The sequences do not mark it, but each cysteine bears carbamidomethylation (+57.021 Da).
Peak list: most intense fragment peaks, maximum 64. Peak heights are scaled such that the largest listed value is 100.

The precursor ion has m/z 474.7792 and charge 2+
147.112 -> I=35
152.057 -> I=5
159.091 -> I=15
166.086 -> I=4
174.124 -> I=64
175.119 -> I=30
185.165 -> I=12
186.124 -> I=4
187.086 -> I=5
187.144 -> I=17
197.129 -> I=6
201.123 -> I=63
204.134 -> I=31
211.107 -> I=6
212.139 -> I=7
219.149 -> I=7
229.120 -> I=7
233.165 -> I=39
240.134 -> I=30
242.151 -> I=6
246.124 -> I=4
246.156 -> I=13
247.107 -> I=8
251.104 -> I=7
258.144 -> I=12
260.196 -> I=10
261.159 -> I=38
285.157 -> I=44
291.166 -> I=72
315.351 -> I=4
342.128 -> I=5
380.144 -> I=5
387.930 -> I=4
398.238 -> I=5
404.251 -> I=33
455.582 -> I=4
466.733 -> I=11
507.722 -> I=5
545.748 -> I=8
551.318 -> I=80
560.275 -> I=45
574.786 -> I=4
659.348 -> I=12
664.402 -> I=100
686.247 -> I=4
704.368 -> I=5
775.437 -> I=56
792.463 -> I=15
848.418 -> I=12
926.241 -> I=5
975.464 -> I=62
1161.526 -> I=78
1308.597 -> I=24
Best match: VANISGFLK
Estimated confidence: 95%
Modified residues: none | Theoretical neutral mass: 947.5440 Da | Precursor error: -0.2 ppm | Matched intensity: 27% | Species: Caenorhabditis elegans | Neutral mass: 947.544 Da | Peptide ends: one end was not made by the enzyme
Matched peaks:
147.112 -> I=35 <y1>
152.057 -> I=5 <?>
159.091 -> I=15 <?>
166.086 -> I=4 <?>
174.124 -> I=64 <?>
175.119 -> I=30 <?>
185.165 -> I=12 <?>
186.124 -> I=4 <?>
187.086 -> I=5 <?>
187.144 -> I=17 <?>
197.129 -> I=6 <?>
201.123 -> I=63 <?>
204.134 -> I=31 <?>
211.107 -> I=6 <?>
212.139 -> I=7 <?>
219.149 -> I=7 <?>
229.120 -> I=7 <?>
233.165 -> I=39 <?>
240.134 -> I=30 <ISG-H2O internal>
242.151 -> I=6 <?>
246.124 -> I=4 <?>
246.156 -> I=13 <?>
247.107 -> I=8 <?>
251.104 -> I=7 <?>
258.144 -> I=12 <ISG internal>
260.196 -> I=10 <y2>
261.159 -> I=38 <?>
285.157 -> I=44 <b3>
291.166 -> I=72 <?>
315.351 -> I=4 <?>
342.128 -> I=5 <?>
380.144 -> I=5 <?>
387.930 -> I=4 <?>
398.238 -> I=5 <b4>
404.251 -> I=33 <?>
455.582 -> I=4 <?>
466.733 -> I=11 <?>
507.722 -> I=5 <?>
545.748 -> I=8 <?>
551.318 -> I=80 <y5>
560.275 -> I=45 <?>
574.786 -> I=4 <?>
659.348 -> I=12 <?>
664.402 -> I=100 <y6>
686.247 -> I=4 <?>
704.368 -> I=5 <?>
775.437 -> I=56 <?>
792.463 -> I=15 <?>
848.418 -> I=12 <?>
926.241 -> I=5 <?>
975.464 -> I=62 <?>
1161.526 -> I=78 <?>
1308.597 -> I=24 <?>

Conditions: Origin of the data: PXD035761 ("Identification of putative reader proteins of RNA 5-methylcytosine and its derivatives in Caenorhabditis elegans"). The sample was sourced from Caenorhabditis elegans. Recorded for this sample: material: whole worm lysate, RNA bait pulldown; time: gravid adult; medium: NGM plates with E. coli HB101. Digestion: trypsin. Which instrument? Q Exactive. The peak lists were processed by MaxQuant, which moves fragments of known charge to their 1+ m/z.